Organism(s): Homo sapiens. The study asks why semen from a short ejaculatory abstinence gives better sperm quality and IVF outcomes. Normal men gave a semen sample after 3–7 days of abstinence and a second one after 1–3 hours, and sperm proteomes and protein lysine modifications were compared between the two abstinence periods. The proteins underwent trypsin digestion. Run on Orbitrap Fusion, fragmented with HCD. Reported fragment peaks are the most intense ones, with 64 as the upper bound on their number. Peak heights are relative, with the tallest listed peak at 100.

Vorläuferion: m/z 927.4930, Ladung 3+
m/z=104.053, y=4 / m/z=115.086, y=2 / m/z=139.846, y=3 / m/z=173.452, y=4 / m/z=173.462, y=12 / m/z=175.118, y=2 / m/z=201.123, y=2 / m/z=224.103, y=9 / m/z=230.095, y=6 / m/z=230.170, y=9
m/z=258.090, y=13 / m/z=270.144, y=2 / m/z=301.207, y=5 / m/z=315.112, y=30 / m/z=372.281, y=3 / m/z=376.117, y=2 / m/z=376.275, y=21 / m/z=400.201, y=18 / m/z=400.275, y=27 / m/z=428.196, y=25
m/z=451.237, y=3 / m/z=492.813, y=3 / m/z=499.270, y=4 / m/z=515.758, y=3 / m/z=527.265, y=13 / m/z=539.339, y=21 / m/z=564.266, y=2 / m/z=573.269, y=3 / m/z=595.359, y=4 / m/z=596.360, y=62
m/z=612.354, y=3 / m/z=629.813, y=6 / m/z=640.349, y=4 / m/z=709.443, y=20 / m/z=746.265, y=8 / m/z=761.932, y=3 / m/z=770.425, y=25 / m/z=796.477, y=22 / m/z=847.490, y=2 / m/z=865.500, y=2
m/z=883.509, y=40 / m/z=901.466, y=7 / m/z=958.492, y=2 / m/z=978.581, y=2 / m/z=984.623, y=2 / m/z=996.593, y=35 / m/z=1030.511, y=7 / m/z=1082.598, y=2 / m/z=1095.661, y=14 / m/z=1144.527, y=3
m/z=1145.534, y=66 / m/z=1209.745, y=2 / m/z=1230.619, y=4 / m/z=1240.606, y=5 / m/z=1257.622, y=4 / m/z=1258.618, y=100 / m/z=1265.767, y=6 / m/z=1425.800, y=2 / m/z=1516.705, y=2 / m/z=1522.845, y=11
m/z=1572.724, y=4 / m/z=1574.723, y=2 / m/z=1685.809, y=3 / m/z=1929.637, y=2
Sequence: [TMT6plex]-AVPTGDMEDLPC[Carbamidomethyl]GLVLSSIGYK[TMT6plex]
Probability correct: 99%
Modified residues: a TMT 6/10/11-plex tag on the N-terminus, carbamidomethylation on C12 and a TMT 6/10/11-plex tag on K22 | Calculated mass: 2779.4542 Da | Share of listed intensity explained: 84% | Bonds covered: 18 of 21 | Protein match: NADPH:adrenodoxin oxidoreductase, mitochondrial (FDXR, P22570) | Location: 342-363 | Taxon: Homo sapiens | Measured neutral mass: 2779.457 Da
Peak annotations:
- imm M, 104.053
- internal LS, 201.123
- internal PC[Carbamidomethyl]-28, 230.095
- cleaved tag, 230.170
- internal PC[Carbamidomethyl], 258.090
- b1, 301.207
- internal PC[Carbamidomethyl]G, 315.112
- a2, 372.281
- internal DME, 376.117
- y1, 376.275
- b2, 400.275
- internal LPC[Carbamidomethyl]G, 428.196
- internal PC[Carbamidomethyl]GLV, 527.265
- y2, 539.339
- y3, 596.360
- internal PC[Carbamidomethyl]GLVL, 640.349
- y4, 709.443
- y12^2+, 761.932
- b6, 770.425
- y5, 796.477
- y6-18, 865.500
- y6, 883.509
- b7, 901.466
- y7-18, 978.581
- y7, 996.593
- b8, 1030.511
- y8, 1095.661
- b9, 1145.534
- a10, 1230.619
- b10-18, 1240.606
- b10, 1258.618
- y10, 1265.767
- y11, 1425.800
- y12, 1522.845
- b13, 1572.724
- b14, 1685.809